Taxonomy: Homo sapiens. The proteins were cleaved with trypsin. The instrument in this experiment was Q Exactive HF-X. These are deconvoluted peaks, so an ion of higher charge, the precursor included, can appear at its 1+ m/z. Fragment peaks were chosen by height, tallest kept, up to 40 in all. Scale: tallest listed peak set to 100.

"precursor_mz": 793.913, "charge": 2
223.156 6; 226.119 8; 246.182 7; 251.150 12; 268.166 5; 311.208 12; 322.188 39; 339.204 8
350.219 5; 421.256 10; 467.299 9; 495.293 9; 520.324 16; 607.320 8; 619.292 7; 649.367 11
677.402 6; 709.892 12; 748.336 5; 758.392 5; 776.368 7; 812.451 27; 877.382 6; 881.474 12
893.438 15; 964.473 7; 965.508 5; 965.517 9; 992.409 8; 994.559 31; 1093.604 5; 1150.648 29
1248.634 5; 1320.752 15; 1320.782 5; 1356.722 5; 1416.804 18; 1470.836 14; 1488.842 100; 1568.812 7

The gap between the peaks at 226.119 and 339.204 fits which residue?
The separation is 113.085, consistent with leucine or isoleucine (L/I) at residue mass 113.084.

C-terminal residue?
K, that is, lysine.

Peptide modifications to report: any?
Yes, report phosphorylation on S8, a heavy SILAC label on R14 and a SILAC label on K15.

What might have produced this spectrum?
APGLGVLS[Phospho]PSGEER[Label:13C(6)]K[Label:2H(4)]
Conf.: 0.99

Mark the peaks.
y7 (812.451), y11 (1248.634), y14 2+ (758.392), b3 (226.119), b4 (339.204), b6 (495.293), y8-H3PO4 (881.474), y9-H3PO4 (994.559), y11-H3PO4 (1150.648), y13-H3PO4 (1320.752), b8-H3PO4 (677.402), a4 (311.208), a6 (467.299), int(PGL) (268.166)

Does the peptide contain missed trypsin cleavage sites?
Count: 0.

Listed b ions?
b3, b4 and b6.